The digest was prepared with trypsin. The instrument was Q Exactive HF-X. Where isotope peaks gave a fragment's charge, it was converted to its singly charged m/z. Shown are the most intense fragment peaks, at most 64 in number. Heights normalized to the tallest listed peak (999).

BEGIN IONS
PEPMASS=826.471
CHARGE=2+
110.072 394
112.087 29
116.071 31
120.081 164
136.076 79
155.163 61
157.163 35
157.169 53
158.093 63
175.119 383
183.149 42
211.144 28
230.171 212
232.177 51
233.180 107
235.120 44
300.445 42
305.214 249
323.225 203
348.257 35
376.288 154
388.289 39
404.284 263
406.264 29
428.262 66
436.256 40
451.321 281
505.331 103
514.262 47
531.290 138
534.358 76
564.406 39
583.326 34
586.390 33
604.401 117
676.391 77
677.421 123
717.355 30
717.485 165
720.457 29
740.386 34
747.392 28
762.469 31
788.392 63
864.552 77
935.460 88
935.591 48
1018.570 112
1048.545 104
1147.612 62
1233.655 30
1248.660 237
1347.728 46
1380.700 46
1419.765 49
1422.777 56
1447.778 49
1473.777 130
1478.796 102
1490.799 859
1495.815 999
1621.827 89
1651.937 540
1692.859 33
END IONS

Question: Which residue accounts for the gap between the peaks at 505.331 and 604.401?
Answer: gap=99.070; residue=valine (V); residue mass=99.068

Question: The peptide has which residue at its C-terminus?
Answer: Arginine (R)

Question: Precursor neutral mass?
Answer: Neutral mass: 1650.927 Da; formula: (m/z − 1.00728) × 2.

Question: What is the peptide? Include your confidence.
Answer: [TMTpro]-VTVLFAGQ[Deamidated]NIER
Confidence in the match: confident

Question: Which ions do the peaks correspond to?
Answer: 112.087: imm. R-NH3; 120.081: imm. F; 158.093: y1-NH3; 175.119: y1; 305.214: whole tag; 376.288: a1; 404.284: b1; 505.331: b2; 514.262: y4-NH3; 531.290: y4; 586.390: b3-H2O; 604.401: b3; 717.355: y6; 717.485: b4; 788.392: y7; 864.552: b5; 935.460: y8; 935.591: b6; 1048.545: y9; 1147.612: y10; 1248.660: y11; 1651.937: prec

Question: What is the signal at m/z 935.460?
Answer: m/z 935.460 is identified as y8, representing the last 8 residues (FAGQNIER), charge 1+.

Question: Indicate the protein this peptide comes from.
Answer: Filamin-C (FLNC, Q14315), residues 350 to 361.

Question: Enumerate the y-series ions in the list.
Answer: y1, y4, y6, y7, y8, y9, y10 and y11.

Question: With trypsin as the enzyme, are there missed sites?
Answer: None were missed.